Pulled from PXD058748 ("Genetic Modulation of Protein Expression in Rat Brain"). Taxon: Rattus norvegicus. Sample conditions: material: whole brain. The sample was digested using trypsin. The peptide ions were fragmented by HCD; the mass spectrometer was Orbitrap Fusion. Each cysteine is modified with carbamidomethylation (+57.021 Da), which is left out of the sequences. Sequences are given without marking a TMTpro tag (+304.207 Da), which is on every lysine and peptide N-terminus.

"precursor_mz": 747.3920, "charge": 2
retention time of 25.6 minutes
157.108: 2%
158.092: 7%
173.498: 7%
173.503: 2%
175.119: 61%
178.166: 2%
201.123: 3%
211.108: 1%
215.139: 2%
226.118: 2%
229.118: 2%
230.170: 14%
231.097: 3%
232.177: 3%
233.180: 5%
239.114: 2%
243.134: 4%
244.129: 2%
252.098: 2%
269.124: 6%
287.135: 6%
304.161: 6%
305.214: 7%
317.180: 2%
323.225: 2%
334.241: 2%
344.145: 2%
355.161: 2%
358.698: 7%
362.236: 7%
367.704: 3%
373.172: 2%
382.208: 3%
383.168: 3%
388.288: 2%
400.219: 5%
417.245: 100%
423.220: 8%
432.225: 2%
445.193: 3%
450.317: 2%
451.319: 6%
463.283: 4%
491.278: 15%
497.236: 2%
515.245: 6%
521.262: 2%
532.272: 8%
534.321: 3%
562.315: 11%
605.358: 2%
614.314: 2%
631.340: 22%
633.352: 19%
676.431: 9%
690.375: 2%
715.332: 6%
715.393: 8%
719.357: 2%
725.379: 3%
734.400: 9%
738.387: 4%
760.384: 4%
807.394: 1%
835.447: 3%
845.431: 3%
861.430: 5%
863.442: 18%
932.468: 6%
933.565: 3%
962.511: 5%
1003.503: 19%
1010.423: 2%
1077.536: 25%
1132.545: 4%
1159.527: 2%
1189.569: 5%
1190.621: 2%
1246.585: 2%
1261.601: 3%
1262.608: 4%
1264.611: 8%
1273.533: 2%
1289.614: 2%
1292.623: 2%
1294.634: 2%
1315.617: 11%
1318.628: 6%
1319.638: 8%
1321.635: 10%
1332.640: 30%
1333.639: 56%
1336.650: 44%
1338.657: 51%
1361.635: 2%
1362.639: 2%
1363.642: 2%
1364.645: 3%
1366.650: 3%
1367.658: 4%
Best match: GEAATEVDLER
Certainty: confident, 99%
Runners-up: none found
Modifications: only the fixed ones | Formula: C56[13C]7H105N15[15N]2O24 | Matched intensity: 53% | Bonds covered: 10 of 10 | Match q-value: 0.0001 | Protein: non-specific serine/threonine protein kinase (Slk, A6JHQ8) | Protein positions: 670-680 | Species: Rattus norvegicus
Peak annotations:
157.108 y1-18
158.092 y1-17
175.119 y1
201.123 internal-EV-28
211.108 internal-EV-18
215.139 internal-LE-28
226.118 internal-AAT-18
229.118 internal-EV
231.097 internal-TE
243.134 internal-LE
244.129 internal-AAT
287.135 y2-17
304.161 y2
305.214 tag ion
334.241 a1
344.145 internal-EVD
362.236 b1
373.172 internal-EAAT
400.219 y3-17
417.245 y3
445.193 internal-TEVD
463.283 a2
491.278 b2
515.245 y4-17
532.272 y4
534.321 a3
562.315 b3
605.358 a4
614.314 y5-17
631.340 y5
633.352 b4
734.400 b5
738.387 precursor-18^2
760.384 y6
835.447 a6
845.431 b6-18
861.430 y7
863.442 b6
932.468 y8
962.511 b7
1003.503 y9
1077.536 b8
1132.545 y10
1190.621 b9